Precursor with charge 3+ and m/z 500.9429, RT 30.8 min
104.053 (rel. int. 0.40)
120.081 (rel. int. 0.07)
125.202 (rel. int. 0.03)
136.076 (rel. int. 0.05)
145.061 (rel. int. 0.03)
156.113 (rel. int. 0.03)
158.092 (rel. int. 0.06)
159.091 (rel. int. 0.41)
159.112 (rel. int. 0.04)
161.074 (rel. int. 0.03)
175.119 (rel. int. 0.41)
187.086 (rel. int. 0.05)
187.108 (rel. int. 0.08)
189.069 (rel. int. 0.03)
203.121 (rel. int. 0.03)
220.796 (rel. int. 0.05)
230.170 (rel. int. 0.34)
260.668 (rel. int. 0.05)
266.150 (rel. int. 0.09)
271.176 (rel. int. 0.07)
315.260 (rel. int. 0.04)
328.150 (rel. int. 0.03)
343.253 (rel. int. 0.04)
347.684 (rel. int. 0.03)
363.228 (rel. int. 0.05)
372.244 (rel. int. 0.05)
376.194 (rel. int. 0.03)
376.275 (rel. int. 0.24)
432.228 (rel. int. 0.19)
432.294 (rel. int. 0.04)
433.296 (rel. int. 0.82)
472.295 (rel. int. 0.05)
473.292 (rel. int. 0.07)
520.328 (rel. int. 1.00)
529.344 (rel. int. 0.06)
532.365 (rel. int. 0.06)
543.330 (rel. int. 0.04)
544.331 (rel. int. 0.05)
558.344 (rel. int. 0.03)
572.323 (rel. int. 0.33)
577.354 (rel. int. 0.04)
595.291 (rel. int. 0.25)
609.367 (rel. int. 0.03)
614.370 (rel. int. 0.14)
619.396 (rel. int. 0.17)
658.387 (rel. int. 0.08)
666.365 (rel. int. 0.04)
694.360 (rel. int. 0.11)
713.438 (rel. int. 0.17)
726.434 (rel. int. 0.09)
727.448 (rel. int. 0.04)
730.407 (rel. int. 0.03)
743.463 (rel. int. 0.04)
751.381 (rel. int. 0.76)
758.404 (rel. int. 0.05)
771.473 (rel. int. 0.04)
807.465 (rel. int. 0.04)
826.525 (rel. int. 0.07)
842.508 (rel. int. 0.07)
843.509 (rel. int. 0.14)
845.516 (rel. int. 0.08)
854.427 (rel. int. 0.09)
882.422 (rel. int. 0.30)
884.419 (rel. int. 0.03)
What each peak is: 376.28 y1; 433.30 y2; 520.33 y3; 260.67 y3²⁺; 619.40 y4; 807.47 y6; 432.23 b2; 595.29 b3; 694.36 b4; 751.38 b5; 882.42 b6; 666.37 a4; 854.43 a6; 145.06 internal SG; 159.11 internal VS-CO; 161.07 internal GM-CO; 187.11 internal VS; 189.07 internal GM; 104.05 M immonium; 136.08 Y immonium; 230.17 tag ion
Leading candidate: (tmt)-SDYVGMVSGK(tmt) [99%]
Modified residues: a TMT 6/10/11-plex tag on the N-terminus and a TMT 6/10/11-plex tag on K10 | Chemical formula: C60[13C]8H111N13[15N]2O20S | Calculated mass: 1499.8060 Da | Backbone bonds with an ion: 8 of 9 | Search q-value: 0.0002 | Protein's organism: Oceanidesulfovibrio marinus

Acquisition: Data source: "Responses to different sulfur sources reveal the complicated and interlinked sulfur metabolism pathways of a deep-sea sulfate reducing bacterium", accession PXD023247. The sample originates from Oceanidesulfovibrio marinus. Conditions of this sample: run type: fraction series; strain: CS1; material: cells. Digestion was done with trypsin. How were the spectra acquired? On Q Exactive Plus, using HCD.